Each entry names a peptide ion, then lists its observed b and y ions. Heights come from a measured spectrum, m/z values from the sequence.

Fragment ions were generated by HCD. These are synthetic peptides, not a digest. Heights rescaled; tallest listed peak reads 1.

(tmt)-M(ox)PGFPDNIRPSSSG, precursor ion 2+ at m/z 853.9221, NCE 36
163.071 / 0.02 y(2)
250.103 / 0.03 y(3)
337.135 / 0.02 y(4)
377.206 / 0.57 b(1)
434.188 / 0.32 y(5)
515.252 / 0.04 y(10) 2+
531.280 / 0.03 b(3)
588.786 / 0.02 y(11) 2+
590.289 / 0.07 y(6)
637.332 / 0.05 b(9) 2+
665.823 / 0.10 y(13) 2+
678.348 / 0.12 b(4)
703.373 / 0.08 y(7)
775.401 / 0.02 b(5)
817.416 / 0.94 y(8)
890.428 / 0.05 b(6)
932.443 / 0.05 y(9)
1004.471 / 0.04 b(7)
1029.496 / 0.51 y(10)
1117.555 / 0.02 b(8)
1176.564 / 0.08 y(11)
1233.586 / 0.10 y(12)
1330.639 / 1.00 y(13)

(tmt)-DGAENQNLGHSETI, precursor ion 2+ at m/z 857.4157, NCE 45
132.102 / 0.04 y(1)
233.150 / 0.11 y(2)
345.197 / 0.66 b(1)
402.219 / 0.38 b(2)
473.256 / 0.94 b(3)
586.283 / 0.03 y(5)
602.298 / 1.00 b(4)
633.307 / 0.02 b(10) 2+
716.341 / 0.61 b(5)
844.400 / 0.47 b(6)
958.443 / 0.57 b(7)
1071.527 / 0.11 b(8)
1112.533 / 0.02 y(10)
1128.548 / 0.16 b(9)

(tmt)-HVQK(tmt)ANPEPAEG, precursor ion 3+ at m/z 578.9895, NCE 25
205.082 / 0.06 y(2)
373.172 / 0.31 y(4)
511.829 / 0.03 b(5) 2+
568.851 / 0.28 b(6) 2+
599.267 / 0.03 y(6)
681.898 / 1.00 b(8) 2+
765.943 / 0.19 b(10) 2+